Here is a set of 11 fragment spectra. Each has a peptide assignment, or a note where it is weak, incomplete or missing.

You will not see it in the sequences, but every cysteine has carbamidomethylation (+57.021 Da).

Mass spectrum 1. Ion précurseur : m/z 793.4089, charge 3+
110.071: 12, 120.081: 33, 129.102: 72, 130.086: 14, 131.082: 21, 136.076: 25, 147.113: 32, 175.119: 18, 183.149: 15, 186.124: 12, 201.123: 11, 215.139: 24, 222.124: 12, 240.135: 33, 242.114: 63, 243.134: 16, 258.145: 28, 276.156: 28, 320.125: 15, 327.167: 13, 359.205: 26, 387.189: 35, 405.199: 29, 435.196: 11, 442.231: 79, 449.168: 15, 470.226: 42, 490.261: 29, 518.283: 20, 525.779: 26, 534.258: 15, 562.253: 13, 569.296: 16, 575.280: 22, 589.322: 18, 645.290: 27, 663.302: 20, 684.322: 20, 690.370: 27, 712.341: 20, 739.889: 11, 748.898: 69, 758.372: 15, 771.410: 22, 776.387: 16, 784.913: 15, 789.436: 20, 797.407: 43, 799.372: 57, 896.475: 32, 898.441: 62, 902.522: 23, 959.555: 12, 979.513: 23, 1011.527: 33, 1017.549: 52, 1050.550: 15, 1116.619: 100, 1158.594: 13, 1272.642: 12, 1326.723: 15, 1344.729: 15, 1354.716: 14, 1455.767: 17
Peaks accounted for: 147.11: y1; 276.16: y2; 405.20: y3; 518.28: y4; 589.32: y5; 690.37: y6; 789.44: y7; 902.52: y8; 1017.55: y9; 1116.62: y10; 1344.73: y12; 896.48: y16^2+; 129.10: y1-18; 130.09: y1-17; 258.15: y2-18; 387.19: y3-18; 1326.72: y12-18
Rank 1: TWLEGAKTM(+15.99)EVVDLVTAIEEK, fairly high, 90%; alternatively TW(+15.99)LEGAKTMEVVDLVTAIEEK, very low, 10%
Chemical formula: C105H172N24O36S
Precursor neutral mass: 2377.205 Da

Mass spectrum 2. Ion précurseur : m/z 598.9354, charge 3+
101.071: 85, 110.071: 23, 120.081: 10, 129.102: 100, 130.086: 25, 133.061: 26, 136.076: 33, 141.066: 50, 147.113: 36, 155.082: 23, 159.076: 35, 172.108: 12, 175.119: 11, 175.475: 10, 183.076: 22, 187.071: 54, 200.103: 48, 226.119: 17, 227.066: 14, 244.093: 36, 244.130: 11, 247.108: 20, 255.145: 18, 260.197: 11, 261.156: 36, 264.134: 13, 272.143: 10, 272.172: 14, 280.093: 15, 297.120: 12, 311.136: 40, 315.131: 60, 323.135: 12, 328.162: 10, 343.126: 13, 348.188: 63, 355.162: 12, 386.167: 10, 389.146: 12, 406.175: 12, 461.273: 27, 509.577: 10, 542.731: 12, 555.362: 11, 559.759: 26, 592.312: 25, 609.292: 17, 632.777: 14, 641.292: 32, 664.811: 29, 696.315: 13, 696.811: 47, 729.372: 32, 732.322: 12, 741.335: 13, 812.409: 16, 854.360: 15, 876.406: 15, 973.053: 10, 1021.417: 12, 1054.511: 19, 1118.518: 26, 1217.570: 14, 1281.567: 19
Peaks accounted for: 147.11: y1; 261.16: y2; 348.19: y3; 461.27: y4; 592.31: y5; 729.37: y6; 876.41: y7; 1118.52: y9; 559.76: y9^2+; 1281.57: y10; 641.29: y10^2+; 187.07: b2; 315.13: b3; 386.17: b4; 129.10: y1-18; 130.09: y1-17; 244.13: y2-17; 812.41: y7-64; 1054.51: y9-64; 1217.57: y10-64; 609.29: y10-64^2+; 632.78: y10-17^2+; 696.32: y11-18^2+; 696.81: y11-17^2+; 732.32: y12-17^2+; 297.12: b3-18; 159.08: a2; 172.11: int QA-28; 200.10: int QA; 244.09: int DQ; 328.16: int QAQ; 406.18: int QYN; 101.07: Q immonium; 110.07: H immonium; 136.08: Y immonium
Rank 1: ADQAQYNQM(+15.99)HMLSNK, high, 99%
Chemical formula: C73H115N23O26S2
Precursor neutral mass: 1793.784 Da

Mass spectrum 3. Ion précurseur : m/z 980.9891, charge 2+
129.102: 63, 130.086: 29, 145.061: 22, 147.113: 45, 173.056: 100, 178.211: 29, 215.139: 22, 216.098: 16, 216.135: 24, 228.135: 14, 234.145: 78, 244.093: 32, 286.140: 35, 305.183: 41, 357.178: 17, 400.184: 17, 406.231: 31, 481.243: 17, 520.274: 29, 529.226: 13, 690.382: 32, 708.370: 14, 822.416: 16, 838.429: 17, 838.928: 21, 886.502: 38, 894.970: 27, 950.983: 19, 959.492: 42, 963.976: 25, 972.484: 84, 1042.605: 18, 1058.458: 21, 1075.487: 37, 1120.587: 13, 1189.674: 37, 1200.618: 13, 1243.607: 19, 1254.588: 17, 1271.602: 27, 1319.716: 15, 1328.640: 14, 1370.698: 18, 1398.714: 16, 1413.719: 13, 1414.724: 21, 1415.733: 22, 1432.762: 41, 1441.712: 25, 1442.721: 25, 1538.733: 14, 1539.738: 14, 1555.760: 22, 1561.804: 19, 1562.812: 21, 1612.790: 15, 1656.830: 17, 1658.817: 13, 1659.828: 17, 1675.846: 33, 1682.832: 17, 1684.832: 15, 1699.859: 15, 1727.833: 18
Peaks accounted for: 147.11: y1; 234.15: y2; 305.18: y3; 406.23: y4; 520.27: y5; 690.38: y7; 886.50: y9; 1042.61: y10; 1189.67: y11; 1432.76: y13; 1561.80: y14; 838.93: y15^2+; 529.23: b4; 1075.49: b8; 1271.60: b10; 1328.64: b11; 1441.71: b12; 1555.76: b13; 1656.83: b14; 1727.83: b15; 129.10: y1-18; 130.09: y1-17; 216.14: y2-18; 1414.72: y13-18; 1415.73: y13-17; 708.37: y13-17^2+; 1658.82: y15-18; 1659.83: y15-17; 1058.46: b8-17; 1254.59: b10-17; 1538.73: b13-17; 1243.61: a10; 1413.72: a12; 1699.86: a15; 972.48: precursor-17^2+; 216.10: int NT; 228.14: int LN; 244.09: int EN; 1442.72: b12 M+1; 1539.74: b13-17 M+1; 1562.81: y14 M+1
Rank 1: (+42.01)-EIN(+0.98)ENEFRPVGLNTASK, high, 99%
Chemical formula: C84H133N23O31
Precursor neutral mass: 1959.964 Da

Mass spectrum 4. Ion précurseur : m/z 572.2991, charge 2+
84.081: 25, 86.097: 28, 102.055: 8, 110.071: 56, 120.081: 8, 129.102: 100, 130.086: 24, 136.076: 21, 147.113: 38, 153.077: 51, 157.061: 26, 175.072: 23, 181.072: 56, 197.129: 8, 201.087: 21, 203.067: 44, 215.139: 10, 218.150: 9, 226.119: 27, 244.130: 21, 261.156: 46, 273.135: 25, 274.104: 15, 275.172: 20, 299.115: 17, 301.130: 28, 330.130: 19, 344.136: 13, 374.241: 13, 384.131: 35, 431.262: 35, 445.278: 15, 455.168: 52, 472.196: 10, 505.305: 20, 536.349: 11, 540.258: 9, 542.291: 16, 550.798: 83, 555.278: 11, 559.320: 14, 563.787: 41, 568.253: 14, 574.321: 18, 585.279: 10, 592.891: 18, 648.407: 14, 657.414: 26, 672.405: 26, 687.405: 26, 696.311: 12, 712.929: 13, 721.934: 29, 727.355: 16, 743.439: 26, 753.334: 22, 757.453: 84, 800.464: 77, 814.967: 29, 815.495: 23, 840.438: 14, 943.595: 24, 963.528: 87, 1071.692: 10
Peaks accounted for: 147.11: y1; 261.16: y2; 374.24: y3; 431.26: y4; 559.32: y5; 672.41: y6; 743.44: y7; 800.46: y8; 963.53: y9; 129.10: y1-18; 130.09: y1-17; 244.13: y2-17; 542.29: y5-17; 84.08: K-17 immonium; 86.10: L/I immonium; 110.07: H immonium; 136.08: Y immonium
Rank 1: (+42.01)-HYGALQGLNK at M+1, high, 99%
Chemical formula: C51H79N15O15
Precursor neutral mass: 1142.584 Da (M+1 peak)

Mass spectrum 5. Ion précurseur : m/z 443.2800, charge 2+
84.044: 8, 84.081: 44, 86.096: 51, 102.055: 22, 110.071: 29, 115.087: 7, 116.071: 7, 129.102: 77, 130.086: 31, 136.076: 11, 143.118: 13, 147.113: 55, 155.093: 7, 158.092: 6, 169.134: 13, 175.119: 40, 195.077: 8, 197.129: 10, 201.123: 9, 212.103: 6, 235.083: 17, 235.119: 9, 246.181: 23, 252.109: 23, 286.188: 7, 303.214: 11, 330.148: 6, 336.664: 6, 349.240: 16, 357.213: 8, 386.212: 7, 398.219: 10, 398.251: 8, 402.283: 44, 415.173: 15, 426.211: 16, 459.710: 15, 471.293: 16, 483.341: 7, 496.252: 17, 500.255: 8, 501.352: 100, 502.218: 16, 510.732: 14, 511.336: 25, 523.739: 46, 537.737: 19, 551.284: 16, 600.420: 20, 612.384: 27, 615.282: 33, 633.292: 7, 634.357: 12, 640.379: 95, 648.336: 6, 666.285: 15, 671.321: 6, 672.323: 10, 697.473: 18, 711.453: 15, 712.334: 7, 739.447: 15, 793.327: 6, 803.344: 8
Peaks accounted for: 147.11: y1; 246.18: y2; 398.25: b3; 511.34: b4; 640.38: b5; 739.45: b6; 129.10: y1-18; 130.09: y1-17; 357.21: y3-18; 483.34: a4; 612.38: a5; 711.45: a6; 84.04: E-18 immonium; 84.08: K-17 immonium; 86.10: L/I immonium; 102.06: E immonium
Rank 1: (+42.01)-RAKIEVK, high, 99%
Chemical formula: C39H72N12O11
Precursor neutral mass: 884.545 Da

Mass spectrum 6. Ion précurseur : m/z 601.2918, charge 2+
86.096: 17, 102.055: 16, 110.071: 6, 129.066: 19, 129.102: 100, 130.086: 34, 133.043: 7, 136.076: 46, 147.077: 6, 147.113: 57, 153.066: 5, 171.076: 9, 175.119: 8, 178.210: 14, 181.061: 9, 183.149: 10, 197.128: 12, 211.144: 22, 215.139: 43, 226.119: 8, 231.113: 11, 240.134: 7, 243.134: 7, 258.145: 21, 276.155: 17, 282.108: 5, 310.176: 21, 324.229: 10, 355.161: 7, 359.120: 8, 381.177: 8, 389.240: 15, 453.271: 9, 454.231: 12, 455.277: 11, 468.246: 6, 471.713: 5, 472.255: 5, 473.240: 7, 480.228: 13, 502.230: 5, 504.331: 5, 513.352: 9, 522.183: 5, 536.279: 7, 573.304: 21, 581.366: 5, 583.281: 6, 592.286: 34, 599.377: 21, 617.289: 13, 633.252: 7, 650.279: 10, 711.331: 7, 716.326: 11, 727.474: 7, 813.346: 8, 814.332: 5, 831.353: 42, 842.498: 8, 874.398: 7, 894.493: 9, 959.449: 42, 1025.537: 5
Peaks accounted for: 147.11: y1; 310.18: y2; 473.24: y3; 716.33: y5; 831.35: y6; 959.45: y7; 480.23: y7^2+; 243.13: b2; 129.10: y1-18; 130.09: y1-17; 583.28: y4-18; 813.35: y6-18; 814.33: y6-17; 471.71: y7-17^2+; 468.25: b4-18; 711.33: b6-18; 874.40: b7-18; 102.06: a1; 215.14: a2; 592.29: precursor-18^2+; 359.12: int DN(+0.98)Q; 522.18: int DN(+0.98)QY; 86.10: L/I immonium; 136.08: Y immonium
Rank 1: EIKDN(+0.98)QYYK, medium, 80%; alternatively EIKDNQ(+0.98)YYK, very low, 20%
Precursor neutral mass: 1200.569 Da

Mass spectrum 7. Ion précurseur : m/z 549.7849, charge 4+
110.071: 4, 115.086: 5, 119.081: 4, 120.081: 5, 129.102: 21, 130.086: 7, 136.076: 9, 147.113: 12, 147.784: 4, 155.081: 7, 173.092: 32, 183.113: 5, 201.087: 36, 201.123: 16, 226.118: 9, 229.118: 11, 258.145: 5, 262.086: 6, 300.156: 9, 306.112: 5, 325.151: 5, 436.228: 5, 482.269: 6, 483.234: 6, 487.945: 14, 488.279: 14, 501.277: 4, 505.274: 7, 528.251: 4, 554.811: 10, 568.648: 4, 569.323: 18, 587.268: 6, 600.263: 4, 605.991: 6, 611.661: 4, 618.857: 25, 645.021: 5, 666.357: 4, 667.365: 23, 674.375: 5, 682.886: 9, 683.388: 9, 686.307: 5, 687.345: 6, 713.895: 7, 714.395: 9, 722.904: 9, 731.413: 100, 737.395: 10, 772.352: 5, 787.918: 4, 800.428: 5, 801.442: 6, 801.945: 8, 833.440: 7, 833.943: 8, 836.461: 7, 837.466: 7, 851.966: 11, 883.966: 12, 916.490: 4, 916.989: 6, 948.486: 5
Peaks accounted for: 147.11: y1; 569.32: y9^2+; 618.86: y10^2+; 682.89: y11^2+; 731.41: y12^2+; 487.95: y12^3+; 833.44: y14^2+; 883.97: y15^2+; 948.49: y16^2+; 201.09: b2; 300.16: b3; 587.27: b6; 129.10: y1-18; 130.09: y1-17; 674.38: y11-17^2+; 722.90: y12-17^2+; 801.44: y14-64^2+; 851.97: y15-64^2+; 916.49: y16-64^2+; 173.09: a2; 201.12: int EV-28; 226.12: int PQ; 229.12: int EV; 306.11: int TGM(+15.99); 136.08: Y immonium; 488.28: y12^3+ M+1; 683.39: y11^2+ M+1; 801.95: y14-64^2+ M+1; 833.94: y14^2+ M+1; 916.99: y16-64^2+ M+1
Rank 1: AEVETGM(+15.99)PQVAYRETITRK at M+1, high, 99%
Chemical formula: C93H155N27O32S
Precursor neutral mass: 2195.110 Da (M+1 peak)

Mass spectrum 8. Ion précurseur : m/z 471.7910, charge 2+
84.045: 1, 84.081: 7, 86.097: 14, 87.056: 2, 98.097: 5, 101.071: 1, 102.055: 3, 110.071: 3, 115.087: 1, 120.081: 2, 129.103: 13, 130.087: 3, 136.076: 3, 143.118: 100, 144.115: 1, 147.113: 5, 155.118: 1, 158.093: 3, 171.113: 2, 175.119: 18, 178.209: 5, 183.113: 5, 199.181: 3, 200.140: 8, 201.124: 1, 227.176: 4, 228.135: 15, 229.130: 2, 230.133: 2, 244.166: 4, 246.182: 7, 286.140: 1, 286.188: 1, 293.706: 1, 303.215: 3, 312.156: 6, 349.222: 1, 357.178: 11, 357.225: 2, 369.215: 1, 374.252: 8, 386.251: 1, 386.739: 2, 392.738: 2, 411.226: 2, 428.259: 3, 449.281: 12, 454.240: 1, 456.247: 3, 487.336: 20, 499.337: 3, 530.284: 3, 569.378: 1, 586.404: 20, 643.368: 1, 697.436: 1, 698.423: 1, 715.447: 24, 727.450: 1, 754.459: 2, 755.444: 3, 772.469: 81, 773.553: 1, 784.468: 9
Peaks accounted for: 147.11: y1; 303.22: y2; 586.40: y5; 293.71: y5^2+; 715.45: y6; 772.47: y7; 386.74: y7^2+; 171.11: b1; 228.14: b2; 357.18: b3; 129.10: y1-18; 130.09: y1-17; 286.19: y2-17; 569.38: y5-17; 697.44: y6-18; 698.42: y6-17; 349.22: y6-18^2+; 754.46: y7-18; 755.44: y7-17; 143.12: a1; 200.14: a2; 84.05: E-18 immonium; 84.08: K-17 immonium; 86.10: L/I immonium; 102.06: E immonium
Rank 1: (+42.01)-KGELAVRK, low, 60%; alternatively (+42.01)-KGLEAVRK, very low, 10%
Precursor neutral mass: 941.567 Da

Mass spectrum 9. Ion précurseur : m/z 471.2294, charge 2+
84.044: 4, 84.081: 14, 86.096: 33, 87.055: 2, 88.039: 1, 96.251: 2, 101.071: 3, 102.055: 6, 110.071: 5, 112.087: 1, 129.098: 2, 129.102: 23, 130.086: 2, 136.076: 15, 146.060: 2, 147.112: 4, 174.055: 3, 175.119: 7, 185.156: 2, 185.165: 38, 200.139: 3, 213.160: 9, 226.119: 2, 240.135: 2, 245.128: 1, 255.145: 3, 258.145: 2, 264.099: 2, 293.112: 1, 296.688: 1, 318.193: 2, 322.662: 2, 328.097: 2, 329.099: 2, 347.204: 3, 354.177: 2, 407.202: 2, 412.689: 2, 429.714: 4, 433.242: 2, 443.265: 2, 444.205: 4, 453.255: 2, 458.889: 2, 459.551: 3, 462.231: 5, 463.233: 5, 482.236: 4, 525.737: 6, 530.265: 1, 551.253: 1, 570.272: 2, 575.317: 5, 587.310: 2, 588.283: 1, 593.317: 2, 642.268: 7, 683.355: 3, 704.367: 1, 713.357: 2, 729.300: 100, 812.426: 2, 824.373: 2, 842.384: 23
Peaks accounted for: 147.11: y1; 729.30: y5; 842.38: y6; 213.16: b2; 129.10: y1-18; 130.09: y1-17; 824.37: y6-18; 412.69: y6-18^2+; 185.17: a2; 462.23: precursor-18^2+; 84.08: K-17 immonium; 86.10: L/I immonium; 87.06: N immonium
Rank 1: VLW(+15.99)VNS(+79.97)K, fairly high, 90%
Chemical formula: C40H65N10O14P
Precursor neutral mass: 940.444 Da

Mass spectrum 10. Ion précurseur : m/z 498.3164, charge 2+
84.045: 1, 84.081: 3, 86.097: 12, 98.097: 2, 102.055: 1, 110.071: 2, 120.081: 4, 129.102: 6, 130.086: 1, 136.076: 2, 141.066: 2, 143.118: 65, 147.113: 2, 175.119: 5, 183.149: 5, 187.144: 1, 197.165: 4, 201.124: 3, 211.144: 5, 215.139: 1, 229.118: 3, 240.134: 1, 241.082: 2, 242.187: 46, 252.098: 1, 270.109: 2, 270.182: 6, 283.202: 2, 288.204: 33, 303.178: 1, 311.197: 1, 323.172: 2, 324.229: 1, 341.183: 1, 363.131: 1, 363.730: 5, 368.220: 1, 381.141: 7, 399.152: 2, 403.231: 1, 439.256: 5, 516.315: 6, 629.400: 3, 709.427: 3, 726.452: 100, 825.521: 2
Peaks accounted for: 175.12: y1; 288.20: y2; 403.23: y3; 516.32: y4; 629.40: y5; 726.45: y6; 363.73: y6^2+; 709.43: y6-17; 183.15: int IP-28; 201.12: int ID-28; 211.14: int IP; 229.12: int ID; 324.23: int IPI; 439.26: int PIID; 86.10: L/I immonium
Rank 1: (+42.01)-IIPIIDLR at M+1, fairly high, 90%
Chemical formula: C47H83N11O12
Precursor neutral mass: 994.618 Da (M+1 peak)

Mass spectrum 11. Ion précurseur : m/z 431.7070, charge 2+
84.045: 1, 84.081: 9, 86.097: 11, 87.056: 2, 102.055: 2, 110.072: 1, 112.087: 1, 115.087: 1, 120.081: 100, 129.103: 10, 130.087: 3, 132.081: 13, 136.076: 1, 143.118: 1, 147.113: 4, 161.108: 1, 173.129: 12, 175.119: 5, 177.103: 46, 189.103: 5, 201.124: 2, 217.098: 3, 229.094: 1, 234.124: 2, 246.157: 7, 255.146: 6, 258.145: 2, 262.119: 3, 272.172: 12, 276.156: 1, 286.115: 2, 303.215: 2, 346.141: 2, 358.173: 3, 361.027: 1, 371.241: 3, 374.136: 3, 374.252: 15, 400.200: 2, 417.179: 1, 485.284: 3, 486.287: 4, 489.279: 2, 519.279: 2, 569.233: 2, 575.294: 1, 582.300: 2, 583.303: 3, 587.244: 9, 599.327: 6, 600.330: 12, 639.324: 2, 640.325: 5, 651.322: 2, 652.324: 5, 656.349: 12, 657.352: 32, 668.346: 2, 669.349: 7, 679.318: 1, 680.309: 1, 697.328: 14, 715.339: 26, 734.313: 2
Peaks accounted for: 175.12: y1; 246.16: y2; 374.25: y3; 489.28: y4; 374.14: b3; 84.05: a1; 346.14: a3; 84.08: K-17 immonium; 102.06: E immonium; 112.09: R-17 immonium; 120.08: F immonium
Rank 1: (-18.01)-EN(+0.98)FDKAR, high, 99%
Chemical formula: C37H55N11O13
Precursor neutral mass: 861.399 Da

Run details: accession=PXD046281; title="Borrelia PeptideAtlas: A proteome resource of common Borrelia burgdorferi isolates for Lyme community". Species sampled: Borreliella burgdorferi.